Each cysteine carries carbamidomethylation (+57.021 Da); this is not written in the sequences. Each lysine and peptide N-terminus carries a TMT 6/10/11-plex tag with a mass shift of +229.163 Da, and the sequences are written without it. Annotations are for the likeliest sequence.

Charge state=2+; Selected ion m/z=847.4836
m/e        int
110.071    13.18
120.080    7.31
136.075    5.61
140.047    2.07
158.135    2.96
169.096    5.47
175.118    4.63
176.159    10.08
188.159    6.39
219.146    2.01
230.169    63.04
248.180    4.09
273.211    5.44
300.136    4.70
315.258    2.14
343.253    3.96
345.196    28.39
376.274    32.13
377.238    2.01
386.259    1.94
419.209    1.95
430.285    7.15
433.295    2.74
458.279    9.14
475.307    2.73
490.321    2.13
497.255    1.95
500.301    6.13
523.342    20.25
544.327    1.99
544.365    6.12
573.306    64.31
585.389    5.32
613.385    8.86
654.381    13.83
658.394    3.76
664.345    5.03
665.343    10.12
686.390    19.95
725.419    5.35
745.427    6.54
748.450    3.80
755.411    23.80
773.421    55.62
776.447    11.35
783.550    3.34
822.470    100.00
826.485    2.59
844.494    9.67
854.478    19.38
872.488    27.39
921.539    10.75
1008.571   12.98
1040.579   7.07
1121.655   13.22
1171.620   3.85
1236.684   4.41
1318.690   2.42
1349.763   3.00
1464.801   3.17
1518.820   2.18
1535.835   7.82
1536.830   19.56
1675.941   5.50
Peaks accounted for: y1+ 376.27, y2+ 523.34, y3+ 654.38, y4+ 725.42, y5+ 822.47, y6+ 921.54, y7+ 1008.57, y8+ 1121.66, y9+ 1236.68, y10+ 1349.76, b1+ 345.20, b2+ 458.28, b3+ 573.31, b4+ 686.39, b5+ 773.42, b6+ 872.49, b8+ 1040.58, b9+ 1171.62, b10+ 1318.69, b5-H2O+ 755.41, b6-H2O+ 854.48, a2+ 430.29, a4+ 658.39, a5+ 745.43, a6+ 844.49, int PA 169.10, int PAM 300.14, immonium F 120.08, cleaved tag 230.17
Best candidate: DLDLSVPAMFK, probability 99%
Elemental formula: C72[13C]8H130N14[15N]2O21S | Theoretical neutral mass: 1692.9526 Da | Precursor mass error: +0.0 ppm | Bond coverage: 10 of 10 | Protein match: Leucine-rich repeat-containing protein 47 (NEMVEDRAFT_v1g203816, A7RY02) | Residues: 303-313 | Taxon: Nematostella vectensis | Precursor neutral mass: 1692.953 Da | Order not shown by the fragments: none

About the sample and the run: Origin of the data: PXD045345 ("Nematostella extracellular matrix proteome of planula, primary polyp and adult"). The sample comes from Nematostella vectensis. Recorded for this sample: material: decellularized mesoglea (extracellular matrix). Digestion enzyme: trypsin. Tandem mass spectra were obtained on Q Exactive.